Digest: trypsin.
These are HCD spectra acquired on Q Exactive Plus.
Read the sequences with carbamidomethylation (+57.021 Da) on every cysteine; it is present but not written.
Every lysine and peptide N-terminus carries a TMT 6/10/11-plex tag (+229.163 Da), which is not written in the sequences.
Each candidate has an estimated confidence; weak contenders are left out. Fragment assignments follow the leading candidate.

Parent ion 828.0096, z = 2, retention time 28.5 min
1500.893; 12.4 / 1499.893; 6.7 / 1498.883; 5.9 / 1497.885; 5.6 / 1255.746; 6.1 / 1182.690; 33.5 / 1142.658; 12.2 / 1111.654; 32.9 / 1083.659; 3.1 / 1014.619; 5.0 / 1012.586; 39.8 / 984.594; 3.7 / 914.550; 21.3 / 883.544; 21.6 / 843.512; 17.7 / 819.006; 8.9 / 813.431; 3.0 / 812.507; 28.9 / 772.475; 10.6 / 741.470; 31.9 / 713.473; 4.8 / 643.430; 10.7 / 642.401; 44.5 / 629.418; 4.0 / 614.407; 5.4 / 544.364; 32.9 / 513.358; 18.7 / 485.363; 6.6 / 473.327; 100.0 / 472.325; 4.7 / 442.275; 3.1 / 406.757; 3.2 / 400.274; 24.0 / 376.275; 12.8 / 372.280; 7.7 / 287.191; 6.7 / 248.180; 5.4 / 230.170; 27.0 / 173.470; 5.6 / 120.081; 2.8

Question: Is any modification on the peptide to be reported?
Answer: No reportable modification.

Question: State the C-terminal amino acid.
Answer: K, that is, lysine.

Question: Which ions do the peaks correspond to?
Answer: 376.275: y1 +K, 473.327: y2 +P, 544.364: y3 +A, 643.430: y4 +V, 772.475: y5 +E, 843.512: y6 +A, 914.550: y7 +A, 1142.658: y9 +EV, 1255.746: y10 +I, 287.191: b1 +G, 400.274: b2 +L, 513.358: b3 +I, 642.401: b4 +E, 741.470: b5 +V, 812.507: b6 +A, 883.544: b7 +A, 1012.586: b8 +E, 1111.654: b9 +V, 1182.690: b10 +A, 372.280: a2, 485.363: a3, 614.407: a4, 713.473: a5, 984.594: a8, 1083.659: a9, 819.006: p-H2O++, 230.170: cleaved tag

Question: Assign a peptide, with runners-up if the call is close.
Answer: GLIEVAAEVAPK (firm)

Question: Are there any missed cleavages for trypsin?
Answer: The peptide contains none.

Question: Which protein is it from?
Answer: Malate dehydrogenase (CTHT_0070260, G0SHJ7, Chaetomium thermophilum), residues 101 to 112.

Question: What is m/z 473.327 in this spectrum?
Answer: What appears at m/z 473.327 is y2, namely the last 2 residues (PK), charge 1+.